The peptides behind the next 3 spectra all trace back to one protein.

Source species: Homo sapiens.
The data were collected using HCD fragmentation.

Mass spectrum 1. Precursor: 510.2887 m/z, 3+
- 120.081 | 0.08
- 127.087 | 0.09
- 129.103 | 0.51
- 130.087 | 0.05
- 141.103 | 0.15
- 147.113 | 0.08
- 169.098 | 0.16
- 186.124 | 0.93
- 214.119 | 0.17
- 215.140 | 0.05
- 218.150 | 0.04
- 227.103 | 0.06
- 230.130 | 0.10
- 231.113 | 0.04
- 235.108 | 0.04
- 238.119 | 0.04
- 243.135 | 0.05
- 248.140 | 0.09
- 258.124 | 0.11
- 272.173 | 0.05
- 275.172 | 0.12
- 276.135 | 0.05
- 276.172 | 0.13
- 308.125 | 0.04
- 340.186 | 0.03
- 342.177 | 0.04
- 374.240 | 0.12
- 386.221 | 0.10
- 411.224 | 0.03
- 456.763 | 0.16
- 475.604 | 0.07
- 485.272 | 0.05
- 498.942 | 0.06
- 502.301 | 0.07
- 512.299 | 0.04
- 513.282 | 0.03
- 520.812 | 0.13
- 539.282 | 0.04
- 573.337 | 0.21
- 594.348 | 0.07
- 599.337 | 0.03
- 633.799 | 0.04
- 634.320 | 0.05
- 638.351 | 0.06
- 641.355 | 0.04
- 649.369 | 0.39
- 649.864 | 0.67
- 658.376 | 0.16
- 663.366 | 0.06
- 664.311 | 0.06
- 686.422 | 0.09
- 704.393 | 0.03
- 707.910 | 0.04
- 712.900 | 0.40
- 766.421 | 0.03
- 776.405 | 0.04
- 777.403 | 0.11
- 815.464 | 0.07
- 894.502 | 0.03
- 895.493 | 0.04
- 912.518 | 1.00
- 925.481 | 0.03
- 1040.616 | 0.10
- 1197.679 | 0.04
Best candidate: NVQFKPEIAQVGAK
P(correct): 99%
Next best: none found
Identified fragments: {"147.113": "y(1) +K", "218.150": "y(2) +A", "275.172": "y(3) +G", "374.240": "y(4) +V", "502.301": "y(5) +Q", "573.337": "y(6) +A", "686.422": "y(7) +I", "815.464": "y(8) +E", "912.518": "y(9) +P", "456.763": "y(9)^2", "1040.616": "y(10) +K", "520.812": "y(10)^2", "594.348": "y(11)^2 +F", "658.376": "y(12)^2 +Q", "707.910": "y(13)^2 +V", "214.119": "b(2) +NV", "342.177": "b(3) +Q", "129.103": "y(1)-H2O", "130.087": "y(1)-NH3", "485.272": "y(5)-NH3", "894.502": "y(9)-H2O", "895.493": "y(9)-NH3", "512.299": "y(10)-NH3^2", "649.369": "y(12)-H2O^2", "649.864": "y(12)-NH3^2", "599.337": "b(5)-H2O", "186.124": "a(2)", "215.140": "internal EI-CO", "227.103": "internal PE", "243.135": "internal EI", "248.140": "internal QF-CO", "276.135": "internal QF", "276.172": "internal FK", "340.186": "internal PEI", "411.224": "internal PEIA", "539.282": "internal PEIAQ", "638.351": "internal PEIAQV", "120.081": "immonium F"}

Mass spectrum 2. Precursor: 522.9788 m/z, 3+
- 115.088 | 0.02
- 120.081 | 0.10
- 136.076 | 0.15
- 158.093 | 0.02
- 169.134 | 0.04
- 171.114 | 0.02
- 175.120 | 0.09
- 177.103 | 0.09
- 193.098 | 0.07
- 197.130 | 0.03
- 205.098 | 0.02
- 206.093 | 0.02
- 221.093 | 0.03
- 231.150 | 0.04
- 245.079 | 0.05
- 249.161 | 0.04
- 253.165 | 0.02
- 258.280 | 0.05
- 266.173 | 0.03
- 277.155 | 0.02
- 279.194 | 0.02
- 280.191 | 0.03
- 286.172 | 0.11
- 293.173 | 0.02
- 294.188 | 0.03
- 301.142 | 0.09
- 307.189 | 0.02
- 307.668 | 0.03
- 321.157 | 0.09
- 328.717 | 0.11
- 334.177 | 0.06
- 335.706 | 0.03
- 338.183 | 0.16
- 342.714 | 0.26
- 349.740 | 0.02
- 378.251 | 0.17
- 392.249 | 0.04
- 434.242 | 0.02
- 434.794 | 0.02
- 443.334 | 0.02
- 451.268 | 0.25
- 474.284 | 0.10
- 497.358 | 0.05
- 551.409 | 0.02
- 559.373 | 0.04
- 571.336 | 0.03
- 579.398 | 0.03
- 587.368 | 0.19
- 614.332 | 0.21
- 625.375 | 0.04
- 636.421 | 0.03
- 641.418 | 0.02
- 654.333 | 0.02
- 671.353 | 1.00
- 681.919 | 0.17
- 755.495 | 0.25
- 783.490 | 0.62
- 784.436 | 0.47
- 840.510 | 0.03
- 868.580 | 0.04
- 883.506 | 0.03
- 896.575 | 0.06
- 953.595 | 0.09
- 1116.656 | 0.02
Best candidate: GFIRLPVLGYIYR
P(correct): 99%
Next best: none found
Identified fragments: {"175.120": "y(1) +R", "338.183": "y(2) +Y", "451.268": "y(3) +I", "614.332": "y(4) +Y", "307.668": "y(4)^2", "671.353": "y(5) +G", "784.436": "y(6) +L", "883.506": "y(7) +V", "625.375": "y(10)^2 +RLP", "681.919": "y(11)^2 +I", "205.098": "b(2) +GF", "474.284": "b(4) +IR", "587.368": "b(5) +L", "294.188": "b(5)^2", "342.714": "b(6)^2 +P", "783.490": "b(7) +V", "392.249": "b(7)^2", "896.575": "b(8) +L", "953.595": "b(9) +G", "1116.656": "b(10) +Y", "158.093": "y(1)-NH3", "321.157": "y(2)-NH3", "434.242": "y(3)-NH3", "654.333": "y(5)-NH3", "177.103": "a(2)", "559.373": "a(5)", "755.495": "a(7)", "868.580": "a(8)", "169.134": "internal PV-CO", "171.114": "internal LG", "193.098": "internal GY-CO", "197.130": "internal PV", "221.093": "internal GY", "249.161": "internal YI-CO", "277.155": "internal YI", "334.177": "internal LGY", "120.081": "immonium F", "136.076": "immonium Y"}

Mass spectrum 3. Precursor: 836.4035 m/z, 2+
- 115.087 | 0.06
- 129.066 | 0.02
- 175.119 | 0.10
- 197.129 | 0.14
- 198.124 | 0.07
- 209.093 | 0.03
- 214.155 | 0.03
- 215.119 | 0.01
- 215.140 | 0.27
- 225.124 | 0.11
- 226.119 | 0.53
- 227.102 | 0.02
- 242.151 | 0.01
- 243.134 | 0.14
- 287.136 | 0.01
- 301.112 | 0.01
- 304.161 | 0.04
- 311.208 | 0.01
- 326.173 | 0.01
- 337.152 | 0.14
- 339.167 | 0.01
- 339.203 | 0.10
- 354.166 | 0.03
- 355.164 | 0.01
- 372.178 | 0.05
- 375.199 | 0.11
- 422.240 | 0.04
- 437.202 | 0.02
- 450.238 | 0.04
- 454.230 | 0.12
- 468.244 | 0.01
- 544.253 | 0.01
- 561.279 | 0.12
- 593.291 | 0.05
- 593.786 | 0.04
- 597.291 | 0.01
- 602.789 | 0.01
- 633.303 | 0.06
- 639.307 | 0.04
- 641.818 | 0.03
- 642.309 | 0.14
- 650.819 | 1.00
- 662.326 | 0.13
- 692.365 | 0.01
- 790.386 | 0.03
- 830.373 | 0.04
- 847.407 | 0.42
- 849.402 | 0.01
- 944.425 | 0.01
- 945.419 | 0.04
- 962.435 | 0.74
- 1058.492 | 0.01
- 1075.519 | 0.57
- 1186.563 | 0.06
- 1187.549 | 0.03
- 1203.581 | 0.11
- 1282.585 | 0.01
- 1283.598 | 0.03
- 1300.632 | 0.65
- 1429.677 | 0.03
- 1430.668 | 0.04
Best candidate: ELEPQIDGQTWAER
P(correct): 99%
Next best: none found
Identified fragments: {"175.119": "y(1) +R", "304.161": "y(2) +E", "375.199": "y(3) +A", "561.279": "y(4) +W", "662.326": "y(5) +T", "790.386": "y(6) +Q", "847.407": "y(7) +G", "962.435": "y(8) +D", "1075.519": "y(9) +I", "1203.581": "y(10) +Q", "1300.632": "y(11) +P", "650.819": "y(11)^2", "1429.677": "y(12) +E", "243.134": "b(2) +EL", "372.178": "b(3) +E", "597.291": "b(5) +PQ", "287.136": "y(2)-NH3", "544.253": "y(4)-NH3", "830.373": "y(7)-NH3", "944.425": "y(8)-H2O", "1058.492": "y(9)-NH3", "593.291": "y(10)-H2O^2", "593.786": "y(10)-NH3^2", "1283.598": "y(11)-NH3", "641.818": "y(11)-H2O^2", "642.309": "y(11)-NH3^2", "225.124": "b(2)-H2O", "354.166": "b(3)-H2O", "692.365": "b(6)-H2O", "215.140": "a(2)", "198.124": "internal PQ-CO", "209.093": "internal EP-H2O", "214.155": "internal QI-CO", "226.119": "internal PQ", "227.102": "internal EP", "242.151": "internal QI", "301.112": "internal DGQ", "337.152": "internal EPQ-H2O", "339.203": "internal PQI", "355.164": "internal EPQ", "454.230": "internal PQID", "468.244": "internal LEPQ", "639.307": "internal PQIDGQ", "1430.668": "y(12)+i"}

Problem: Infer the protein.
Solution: Transmembrane protein 25 (TMEM25, Q86YD3).

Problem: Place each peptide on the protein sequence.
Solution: ELEPQIDGQTWAER (27-40), NVQFKPEIAQVGAK (125-138), GFIRLPVLGYIYR (343-355).

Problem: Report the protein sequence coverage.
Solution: Together they cover 41 out of 366 residues (11%).